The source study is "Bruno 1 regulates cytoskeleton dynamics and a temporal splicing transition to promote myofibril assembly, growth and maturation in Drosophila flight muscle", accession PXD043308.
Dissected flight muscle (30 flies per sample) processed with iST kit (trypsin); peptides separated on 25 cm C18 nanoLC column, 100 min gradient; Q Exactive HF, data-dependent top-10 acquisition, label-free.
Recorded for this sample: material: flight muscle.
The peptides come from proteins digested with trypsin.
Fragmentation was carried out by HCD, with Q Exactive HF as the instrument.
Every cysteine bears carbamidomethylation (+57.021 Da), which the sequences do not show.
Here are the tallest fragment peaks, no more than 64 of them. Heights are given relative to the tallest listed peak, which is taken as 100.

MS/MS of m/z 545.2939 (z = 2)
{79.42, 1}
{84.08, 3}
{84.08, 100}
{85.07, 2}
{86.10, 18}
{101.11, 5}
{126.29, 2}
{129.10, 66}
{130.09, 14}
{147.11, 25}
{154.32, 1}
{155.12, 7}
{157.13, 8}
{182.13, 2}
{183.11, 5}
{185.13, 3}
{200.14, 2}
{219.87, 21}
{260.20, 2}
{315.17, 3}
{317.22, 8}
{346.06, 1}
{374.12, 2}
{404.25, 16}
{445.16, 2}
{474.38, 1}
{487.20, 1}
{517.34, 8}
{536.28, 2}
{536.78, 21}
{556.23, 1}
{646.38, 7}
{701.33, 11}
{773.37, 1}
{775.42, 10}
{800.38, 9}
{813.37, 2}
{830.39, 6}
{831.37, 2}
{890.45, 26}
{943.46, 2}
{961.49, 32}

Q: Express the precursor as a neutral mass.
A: The m/z less the proton mass (1.00728), all multiplied by 2, is 1088.573 Da.

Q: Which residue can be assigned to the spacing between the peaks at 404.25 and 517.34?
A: Taking the difference yields 113.09, in agreement with leucine or isoleucine (L/I), residue mass 113.08.

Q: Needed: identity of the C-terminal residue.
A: Lysine, K.

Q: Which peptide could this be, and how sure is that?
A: KADQ[Deamidated]EISGLK
Posterior probability: 0.99
Other contenders: nothing close

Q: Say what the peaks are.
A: 84.08 is imm. K-NH3, 86.10 is imm. L/I, 101.11 is a(1), 129.10 is y(1)-H2O, 130.09 is y(1)-NH3, 147.11 is y(1), 182.13 is b(2)-H2O, 183.11 is b(2)-NH3, 200.14 is b(2), 260.20 is y(2), 315.17 is b(3), 317.22 is y(3), 374.12 is internal DQ[Deamidated]E, 404.25 is y(4), 445.16 is internal ADQ[Deamidated]E, 487.20 is internal DQ[Deamidated]EI, 517.34 is y(5), 536.28 is parent-H2O^2, 536.78 is parent-NH3^2, 556.23 is b(5)-NH3, 646.38 is y(6), 773.37 is b(7), 775.42 is y(7), 813.37 is b(8)-NH3, 830.39 is b(8), 890.45 is y(8), 961.49 is y(9)

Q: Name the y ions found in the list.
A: y1, y2, y3, y4, y5, y6, y7, y8 and y9.

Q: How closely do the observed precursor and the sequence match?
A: +1.7 ppm, based on a calculated m/z of 545.2930.

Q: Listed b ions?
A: b2, b3, b7 and b8.